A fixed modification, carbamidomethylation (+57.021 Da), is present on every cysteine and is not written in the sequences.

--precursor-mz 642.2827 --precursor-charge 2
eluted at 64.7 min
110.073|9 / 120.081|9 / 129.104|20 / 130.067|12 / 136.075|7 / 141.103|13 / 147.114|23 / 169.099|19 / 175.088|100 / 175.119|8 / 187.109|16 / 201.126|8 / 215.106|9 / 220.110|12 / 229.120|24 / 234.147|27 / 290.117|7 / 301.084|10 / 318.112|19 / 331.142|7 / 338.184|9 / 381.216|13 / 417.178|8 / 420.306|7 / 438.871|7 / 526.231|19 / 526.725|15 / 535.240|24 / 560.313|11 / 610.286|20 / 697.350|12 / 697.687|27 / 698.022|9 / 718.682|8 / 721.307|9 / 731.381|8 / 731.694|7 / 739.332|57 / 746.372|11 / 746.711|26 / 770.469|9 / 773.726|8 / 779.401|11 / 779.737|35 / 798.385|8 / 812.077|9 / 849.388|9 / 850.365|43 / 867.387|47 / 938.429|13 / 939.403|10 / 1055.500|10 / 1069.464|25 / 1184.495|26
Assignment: VDW[+15.9949]QENDFSK
How sure: good
PTMs: oxidation on W3 | Molecular formula: C56H78N14O21 | Calculated monoisotopic mass: 1282.5466 Da | Mass error: +3.3 ppm | Share of listed intensity explained: 48% | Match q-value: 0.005 | Protein match: Acetyl-CoA carboxylase 1 (ACACA, Q13085) | Taxon: Homo sapiens | Measured neutral mass: 1282.551 Da | Residues the ladder does not order: N6-D7
Fragment assignments: [(120.08, "F immonium"), (129.10, "y1-H2O"), (147.11, "y1"), (187.11, "a2"), (215.11, "b2"), (234.15, "y2"), (290.12, "internal DW[+15.9949]-CO"), (318.11, "internal DW[+15.9949]"), (331.14, "internal W[+15.9949]Q"), (381.22, "y3"), (417.18, "b3"), (526.23, "y8-H2O++"), (526.73, "y8-NH3++"), (535.24, "y8++"), (610.29, "y5"), (739.33, "y6"), (849.39, "y7-H2O"), (850.37, "y7-NH3"), (867.39, "y7"), (1069.46, "y8"), (1184.50, "y9")]

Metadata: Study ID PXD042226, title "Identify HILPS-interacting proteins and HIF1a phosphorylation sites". The sample comes from Homo sapiens. The study investigates how the hypoxia-induced long non-coding RNA HILPS promotes cell survival under hypoxia. Proteins bound to biotinylated sense HILPS RNA were compared with an antisense RNA control by pull-down and mass spectrometry. In a separate experiment, in vitro kinase reactions of recombinant GST-HIF1a with active PLK1 (T210D) or kinase-dead PLK1 (K82R) were analysed to map HIF1a phosphorylation sites. Sample details: material: RNA pull-down eluate; treatment: bait: biotinylated antisense HILPS RNA (control). Digestion was done with trypsin. Mass spectrometer: Q Exactive. Fragmentation method: HCD.